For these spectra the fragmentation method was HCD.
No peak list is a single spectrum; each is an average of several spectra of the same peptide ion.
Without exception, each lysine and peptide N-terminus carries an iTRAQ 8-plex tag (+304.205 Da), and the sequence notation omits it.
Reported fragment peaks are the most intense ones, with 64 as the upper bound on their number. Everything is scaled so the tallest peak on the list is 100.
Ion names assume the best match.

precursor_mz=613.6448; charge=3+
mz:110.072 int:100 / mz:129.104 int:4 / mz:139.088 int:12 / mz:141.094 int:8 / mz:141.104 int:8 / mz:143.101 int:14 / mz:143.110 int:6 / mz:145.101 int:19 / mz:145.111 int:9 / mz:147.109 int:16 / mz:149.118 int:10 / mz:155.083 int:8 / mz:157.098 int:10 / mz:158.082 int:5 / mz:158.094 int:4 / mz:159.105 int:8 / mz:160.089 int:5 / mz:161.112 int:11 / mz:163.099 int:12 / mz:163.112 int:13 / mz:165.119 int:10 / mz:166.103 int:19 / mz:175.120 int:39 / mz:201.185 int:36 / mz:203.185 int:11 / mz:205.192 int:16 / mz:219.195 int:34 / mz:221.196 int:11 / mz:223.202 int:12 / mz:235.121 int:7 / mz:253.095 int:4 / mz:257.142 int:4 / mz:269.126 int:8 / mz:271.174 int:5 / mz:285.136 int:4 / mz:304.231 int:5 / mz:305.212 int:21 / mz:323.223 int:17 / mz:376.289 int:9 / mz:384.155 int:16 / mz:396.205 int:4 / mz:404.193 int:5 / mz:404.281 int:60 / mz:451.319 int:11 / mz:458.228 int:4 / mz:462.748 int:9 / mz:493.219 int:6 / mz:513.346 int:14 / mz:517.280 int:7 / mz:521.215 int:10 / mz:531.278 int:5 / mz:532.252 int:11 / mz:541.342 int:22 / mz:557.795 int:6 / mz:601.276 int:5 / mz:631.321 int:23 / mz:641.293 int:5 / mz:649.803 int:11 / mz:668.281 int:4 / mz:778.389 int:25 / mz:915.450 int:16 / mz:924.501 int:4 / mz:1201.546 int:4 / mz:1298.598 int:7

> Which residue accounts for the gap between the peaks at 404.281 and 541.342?
The spacing of 137.061 matches histidine (H), whose residue mass is 137.059.

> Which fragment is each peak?
| m/z | ion |
|---|---|
| 110.072 | immonium H |
| 155.083 | int PG |
| 158.094 | y1-NH3 |
| 175.120 | y1 |
| 235.121 | int HP |
| 253.095 | int DH |
| 257.142 | int HF-CO |
| 269.126 | int PGN |
| 271.174 | b2^2 |
| 285.136 | int HF |
| 305.212 | tag ion |
| 376.289 | a1 |
| 384.155 | int PGND |
| 404.193 | y3 |
| 404.281 | b1 |
| 458.228 | y7^2 |
| 462.748 | b6^2 |
| 513.346 | a2 |
| 521.215 | int PGNDH |
| 531.278 | b7^2 |
| 532.252 | y4 |
| 541.342 | b2 |
| 601.276 | y10^2 |
| 631.321 | y5 |
| 641.293 | y11-NH3^2 |
| 649.803 | y11^2 |
| 668.281 | int PGNDHF |
| 778.389 | y6 |
| 915.450 | y7 |
| 924.501 | b6 |
| 1201.546 | y10 |
| 1298.598 | y11 |

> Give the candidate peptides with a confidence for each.
VHPGNDHFVQNDR (prob. 99%)